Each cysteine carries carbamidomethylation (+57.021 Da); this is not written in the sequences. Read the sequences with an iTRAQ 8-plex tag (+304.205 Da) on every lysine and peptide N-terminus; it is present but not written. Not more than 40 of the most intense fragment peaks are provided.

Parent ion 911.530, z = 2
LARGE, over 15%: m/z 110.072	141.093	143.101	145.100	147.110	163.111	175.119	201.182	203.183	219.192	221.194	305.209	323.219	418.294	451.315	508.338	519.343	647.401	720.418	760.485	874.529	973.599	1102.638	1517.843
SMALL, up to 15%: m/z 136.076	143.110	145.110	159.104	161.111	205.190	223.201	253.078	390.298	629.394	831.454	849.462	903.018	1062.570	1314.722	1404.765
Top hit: ITQLNVEPDGK
Posterior probability: 0.99
Mods: only the fixed ones
Calculated monoisotopic mass: 1821.0457 Da
Cleavages seen: 9 of 10
Precursor neutral mass: 1821.045 Da
Order not fixed by the main ion series: P8-D9
Fragment annotation: 390.30 a1 | 418.29 b1 | 451.32 y1 | 508.34 y2 | 519.34 b2 | 629.39 b3-H2O | 647.40 b3 | 720.42 y4 | 760.49 b4 | 831.45 y5-H2O | 849.46 y5 | 874.53 b5 | 903.02 p-NH3 2+ | 973.60 b6 | 1062.57 y7 | 1102.64 b7 | 1314.72 b9 | 1404.77 y10

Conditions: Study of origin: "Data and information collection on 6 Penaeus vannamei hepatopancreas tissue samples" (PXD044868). The sample comes from Penaeus vannamei. Sample conditions: material: hepatopancreas; treatment: white spot syndrome virus infection; time: 12 h post infection. Proteolysis: trypsin. For these measurements the instrument was Q Exactive HF.